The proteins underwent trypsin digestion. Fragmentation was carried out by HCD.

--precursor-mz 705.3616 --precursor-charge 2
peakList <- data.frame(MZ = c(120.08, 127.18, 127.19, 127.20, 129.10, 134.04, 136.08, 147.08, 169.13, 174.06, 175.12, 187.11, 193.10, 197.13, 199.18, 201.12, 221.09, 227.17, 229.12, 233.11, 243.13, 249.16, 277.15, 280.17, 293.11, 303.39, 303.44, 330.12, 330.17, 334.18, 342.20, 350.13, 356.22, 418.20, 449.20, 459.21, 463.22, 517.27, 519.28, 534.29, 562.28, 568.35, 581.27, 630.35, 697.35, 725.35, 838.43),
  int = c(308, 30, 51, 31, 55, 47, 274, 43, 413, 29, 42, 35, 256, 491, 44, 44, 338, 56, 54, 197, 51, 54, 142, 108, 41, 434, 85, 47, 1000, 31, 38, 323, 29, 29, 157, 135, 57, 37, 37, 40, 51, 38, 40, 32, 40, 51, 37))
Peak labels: 134.04 [y1] | 233.11 [y2] | 330.17 [y3] | 459.21 [y4] | 221.09 [b2] | 350.13 [b3] | 449.20 [b4] | 562.28 [b5] | 725.35 [b6] | 838.43 [b7] | 193.10 [a2] | 534.29 [a5] | 697.35 [a6] | 169.13 [int. PV-28] | 197.13 [int. PV] | 199.18 [int. LI-28] | 201.12 [int. EV-28] | 227.17 [int. LI] | 229.12 [int. EV] | 243.13 [int. IE] | 249.16 [int. LY-28] | 277.15 [int. LY] | 293.11 [int. YE] | 342.20 [int. EVL] | 356.22 [int. LIE] | 519.28 [int. YLIE] | 136.08 [immonium Y]
Peptide call: GYEVLYLIEPVD (99%)
Modifications: none; Formula: C67H100N12O21; Precursor error: -2.8 ppm; Bonds covered: 10 of 11; Cleavage: one end was not made by the enzyme; Order taken from the database: G1-Y2